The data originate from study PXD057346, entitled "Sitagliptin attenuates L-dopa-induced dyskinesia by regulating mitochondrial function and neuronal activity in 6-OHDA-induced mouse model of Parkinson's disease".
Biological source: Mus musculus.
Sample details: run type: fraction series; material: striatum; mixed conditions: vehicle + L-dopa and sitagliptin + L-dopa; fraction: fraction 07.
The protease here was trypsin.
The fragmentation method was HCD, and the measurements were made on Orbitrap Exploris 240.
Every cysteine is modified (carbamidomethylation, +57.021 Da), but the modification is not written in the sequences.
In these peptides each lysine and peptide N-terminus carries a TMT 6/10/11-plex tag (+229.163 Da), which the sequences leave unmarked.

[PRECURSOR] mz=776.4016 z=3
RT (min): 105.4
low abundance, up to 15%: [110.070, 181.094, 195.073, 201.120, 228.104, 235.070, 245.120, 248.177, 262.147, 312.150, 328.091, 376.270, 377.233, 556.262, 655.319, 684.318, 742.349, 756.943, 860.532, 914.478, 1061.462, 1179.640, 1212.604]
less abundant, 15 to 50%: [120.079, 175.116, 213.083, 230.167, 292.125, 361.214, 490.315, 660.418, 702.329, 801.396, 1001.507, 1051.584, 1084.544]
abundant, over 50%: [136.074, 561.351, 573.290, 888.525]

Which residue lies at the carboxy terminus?
Arginine (R)

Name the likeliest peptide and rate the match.
FLAVDIYQM(+15.99)SLVEPDVSR
Match confidence: 99%

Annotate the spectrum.
120.079  immonium F
136.074  immonium Y
175.116  y(1)
201.120  int. SL
213.083  int. PD
230.167  intact tag
235.070  int. M(+15.99)S
245.120  y(2)-NH3
262.147  y(2)
292.125  int. YQ
312.150  int. PDV
361.214  y(3)
377.233  b(1)
490.315  b(2)
556.262  y(5)-NH3
561.351  b(3)
573.290  y(5)
660.418  b(4)
684.318  y(6)-H2O
702.329  y(6)
801.396  y(7)
860.532  a(6)
888.525  b(6)
914.478  y(8)
1001.507  y(9)
1051.584  b(7)
1084.544  y(10)-CH4SO
1179.640  b(8)
1212.604  y(11)-CH4SO

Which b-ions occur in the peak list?
b1, b2, b3, b4, b6, b7 and b8.